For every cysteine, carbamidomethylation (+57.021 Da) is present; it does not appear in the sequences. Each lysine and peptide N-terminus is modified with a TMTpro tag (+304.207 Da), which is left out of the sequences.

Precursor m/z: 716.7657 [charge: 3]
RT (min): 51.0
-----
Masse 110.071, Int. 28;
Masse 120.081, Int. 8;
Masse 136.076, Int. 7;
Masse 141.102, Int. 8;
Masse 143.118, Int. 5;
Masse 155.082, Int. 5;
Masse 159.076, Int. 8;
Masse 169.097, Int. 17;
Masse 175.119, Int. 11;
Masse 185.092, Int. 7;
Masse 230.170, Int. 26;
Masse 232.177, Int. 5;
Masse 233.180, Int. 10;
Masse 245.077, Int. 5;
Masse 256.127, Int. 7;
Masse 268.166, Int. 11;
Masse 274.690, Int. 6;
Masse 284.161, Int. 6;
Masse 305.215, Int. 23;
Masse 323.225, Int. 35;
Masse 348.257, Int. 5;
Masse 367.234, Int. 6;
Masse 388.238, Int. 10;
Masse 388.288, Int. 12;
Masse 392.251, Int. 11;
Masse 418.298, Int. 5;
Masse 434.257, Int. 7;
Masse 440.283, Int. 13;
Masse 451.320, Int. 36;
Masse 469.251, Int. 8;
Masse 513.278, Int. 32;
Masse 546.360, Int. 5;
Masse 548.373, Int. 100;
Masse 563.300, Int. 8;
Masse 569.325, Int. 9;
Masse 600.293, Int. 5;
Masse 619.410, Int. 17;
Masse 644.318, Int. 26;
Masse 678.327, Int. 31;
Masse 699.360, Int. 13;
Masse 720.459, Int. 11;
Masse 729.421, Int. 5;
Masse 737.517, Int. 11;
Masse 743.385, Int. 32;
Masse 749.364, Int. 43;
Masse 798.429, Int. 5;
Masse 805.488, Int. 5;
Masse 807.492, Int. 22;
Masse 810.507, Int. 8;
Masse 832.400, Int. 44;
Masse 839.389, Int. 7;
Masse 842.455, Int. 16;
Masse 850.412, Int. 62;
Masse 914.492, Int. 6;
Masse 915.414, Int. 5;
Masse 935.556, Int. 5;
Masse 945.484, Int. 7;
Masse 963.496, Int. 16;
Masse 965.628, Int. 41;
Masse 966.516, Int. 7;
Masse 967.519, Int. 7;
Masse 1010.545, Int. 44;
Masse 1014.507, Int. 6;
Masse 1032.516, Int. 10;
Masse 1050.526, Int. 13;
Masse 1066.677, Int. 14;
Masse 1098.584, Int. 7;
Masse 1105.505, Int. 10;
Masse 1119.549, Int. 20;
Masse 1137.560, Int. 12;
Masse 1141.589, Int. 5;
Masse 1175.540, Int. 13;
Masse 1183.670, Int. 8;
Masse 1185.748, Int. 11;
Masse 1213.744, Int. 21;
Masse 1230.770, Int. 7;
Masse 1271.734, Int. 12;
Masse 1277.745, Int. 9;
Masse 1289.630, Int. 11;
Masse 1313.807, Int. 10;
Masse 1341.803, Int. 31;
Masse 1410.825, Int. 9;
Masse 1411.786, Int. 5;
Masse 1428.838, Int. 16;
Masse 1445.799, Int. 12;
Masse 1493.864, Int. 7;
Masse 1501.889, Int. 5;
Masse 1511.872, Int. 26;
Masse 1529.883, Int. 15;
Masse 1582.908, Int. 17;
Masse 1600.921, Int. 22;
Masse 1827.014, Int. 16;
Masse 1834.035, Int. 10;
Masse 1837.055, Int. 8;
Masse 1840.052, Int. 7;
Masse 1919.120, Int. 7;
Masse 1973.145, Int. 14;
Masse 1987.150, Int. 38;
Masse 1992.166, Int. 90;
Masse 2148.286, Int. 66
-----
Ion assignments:
  451.320 y1 +K
  548.373 y2 +P
  274.690 y2²⁺
  619.410 y3 +A
  720.459 y4 +T
  807.492 y5 +S
  935.556 y6 +Q
  1183.670 y8 +TF
  1411.786 y10 +LD
  737.517 b1 +K
  965.628 b3 +LD
  1066.677 b4 +T
  1213.744 b5 +F
  1341.803 b6 +Q
  1428.838 b7 +S
  1529.883 b8 +T
  1600.921 b9 +A
  1410.825 b7-H2O
  1511.872 b8-H2O
  1582.908 b9-H2O
  1185.748 a5
  1313.807 a6
  1501.889 a8
  2148.286 parent
  120.081 imm(F)
  305.215 whole tag
Best hit: KLDTFQSTAPK
Assignment confidence: very strong, 99%
Modified residues: only the fixed ones; Explained intensity: 34%; Organism: Rattus norvegicus

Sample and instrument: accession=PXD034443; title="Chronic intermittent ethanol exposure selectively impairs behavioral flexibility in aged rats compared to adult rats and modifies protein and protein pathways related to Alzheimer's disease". The sample under study is from Rattus norvegicus. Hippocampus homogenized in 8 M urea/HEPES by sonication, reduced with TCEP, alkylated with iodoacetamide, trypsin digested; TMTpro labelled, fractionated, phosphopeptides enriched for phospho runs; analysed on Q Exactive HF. Sample conditions: material: hippocampus; time: young adult (8 weeks old at start); tmt mix: ethanol gavage and water gavage rats; fraction: 15. The sample was digested using trypsin. Source instrument: Q Exactive HF.